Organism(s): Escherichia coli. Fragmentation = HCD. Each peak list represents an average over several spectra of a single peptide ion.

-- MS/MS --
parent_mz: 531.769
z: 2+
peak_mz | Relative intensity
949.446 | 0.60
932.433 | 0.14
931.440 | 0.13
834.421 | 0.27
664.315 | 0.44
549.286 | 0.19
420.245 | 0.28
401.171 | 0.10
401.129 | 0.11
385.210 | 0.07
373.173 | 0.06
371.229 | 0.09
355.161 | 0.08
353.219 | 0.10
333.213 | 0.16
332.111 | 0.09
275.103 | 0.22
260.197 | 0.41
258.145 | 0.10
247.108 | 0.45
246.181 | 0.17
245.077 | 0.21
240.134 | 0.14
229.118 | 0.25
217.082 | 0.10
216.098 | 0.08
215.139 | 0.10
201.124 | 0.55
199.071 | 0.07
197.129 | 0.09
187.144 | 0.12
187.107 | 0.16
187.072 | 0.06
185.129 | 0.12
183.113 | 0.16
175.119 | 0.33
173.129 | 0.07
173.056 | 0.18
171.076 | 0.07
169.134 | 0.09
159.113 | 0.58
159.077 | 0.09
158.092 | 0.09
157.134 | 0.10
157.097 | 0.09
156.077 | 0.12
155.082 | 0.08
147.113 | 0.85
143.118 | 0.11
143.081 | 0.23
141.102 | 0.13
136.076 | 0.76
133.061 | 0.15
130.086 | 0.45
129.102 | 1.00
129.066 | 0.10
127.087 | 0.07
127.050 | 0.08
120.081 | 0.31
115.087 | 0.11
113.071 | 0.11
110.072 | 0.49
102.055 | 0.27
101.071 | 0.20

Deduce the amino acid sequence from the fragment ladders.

The precursor ion at m/z 531.769 carries charge 2+, so its neutral mass is 1061.523 Da.

y series, C-terminal residue first, counted from water plus a proton (19.018):
y1 147.113: +128.095 = K
y2 246.181: +99.068 = V
y3 333.213: +87.032 = S
y4 420.245: +87.032 = S
y5 549.286: +129.041 = E
y6 664.315: +115.029 = D
y8 834.421: +170.106 = a gap that fits A + V, or G + L/I (order open)
y9 949.446: +115.025 = a gap consistent with D
Remainder from the last y ion to MH+: 113.08 = L/I

These steps get as far as L[gap 115.025][gap 170.106]DESSVK, leaving the gaps open. L = Leu or Ile.

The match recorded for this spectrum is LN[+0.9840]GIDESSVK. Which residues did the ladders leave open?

N[+0.9840] weighs 115.027, for the gap of 115.025.
GI weighs 170.106, for the gap of 170.106.
Peptide mass: 1061.524 Da (calculated).

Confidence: very strong, 99%
Fragment matches: 147.113 y1+; 246.181 y2+; 333.213 y3+; 420.245 y4+; 549.286 y5+; 664.315 y6+; 834.421 y8+; 949.446 y9+; 229.118 b2+; 129.102 y1-H2O+; 130.086 y1-NH3+; 931.440 y9-H2O+; 201.124 a2+; 258.145 a3+; 332.111 int(DES); 401.171 int(N[+0.9840]GID); 102.055 immonium E; 932.433 y9-H2O+ M+1